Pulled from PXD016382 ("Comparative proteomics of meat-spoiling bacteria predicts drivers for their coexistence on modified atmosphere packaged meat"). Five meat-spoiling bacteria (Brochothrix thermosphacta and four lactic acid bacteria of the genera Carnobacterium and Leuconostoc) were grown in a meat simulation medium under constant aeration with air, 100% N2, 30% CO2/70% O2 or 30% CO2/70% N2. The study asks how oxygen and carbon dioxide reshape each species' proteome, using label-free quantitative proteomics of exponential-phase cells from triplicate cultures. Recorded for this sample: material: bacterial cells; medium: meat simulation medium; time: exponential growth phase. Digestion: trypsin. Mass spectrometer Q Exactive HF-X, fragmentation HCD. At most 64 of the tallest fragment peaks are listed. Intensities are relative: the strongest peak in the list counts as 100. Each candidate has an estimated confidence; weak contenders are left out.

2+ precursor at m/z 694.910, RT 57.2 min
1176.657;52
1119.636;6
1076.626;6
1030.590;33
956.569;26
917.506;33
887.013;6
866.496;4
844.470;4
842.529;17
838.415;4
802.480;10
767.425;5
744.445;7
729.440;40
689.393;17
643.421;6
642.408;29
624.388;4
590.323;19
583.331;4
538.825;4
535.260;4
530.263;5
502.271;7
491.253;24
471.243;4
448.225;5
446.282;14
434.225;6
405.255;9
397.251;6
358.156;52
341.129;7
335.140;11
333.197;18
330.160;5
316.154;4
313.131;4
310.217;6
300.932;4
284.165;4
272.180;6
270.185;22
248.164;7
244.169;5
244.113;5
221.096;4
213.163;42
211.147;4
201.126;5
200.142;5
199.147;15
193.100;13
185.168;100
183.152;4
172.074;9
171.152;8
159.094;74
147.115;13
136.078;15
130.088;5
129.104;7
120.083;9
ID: LVGYNISPVLWK [0.99]
PTMs: none; Monoisotopic mass: 1387.7864 Da; Explained intensity: 60%; Order taken from the database: L1-V2
Assigned peaks:
| m/z | ion |
|---|---|
| 129.104 | y(1)-H2O |
| 130.088 | y(1)-NH3 |
| 136.078 | imm(Y) |
| 147.115 | y(1) |
| 159.094 | imm(W) |
| 185.168 | a(2) |
| 193.100 | int GY-CO |
| 201.126 | int IS |
| 213.163 | b(2) |
| 221.096 | int GY |
| 270.185 | b(3) |
| 284.165 | int SPV |
| 310.217 | int PVL |
| 333.197 | y(2) |
| 335.140 | int GYN |
| 397.251 | int ISPV |
| 446.282 | y(3) |
| 448.225 | int GYNI |
| 530.263 | b(5)-NH3 |
| 642.408 | y(5) |
| 729.440 | y(6) |
| 842.529 | y(7) |
| 844.470 | b(8) |
| 956.569 | y(8) |
| 1119.636 | y(9) |
| 1176.657 | y(10) |
Probably mixed in: NGWIDIVVGGETK (2+), giving b(2) 172.074, y(2) 248.164, b(3) 358.156, b(4) 471.243, y(5) 491.253, y(6) 590.323, y(7) 689.393, y(8) 802.480, y(9) 917.506, y(10) 1030.590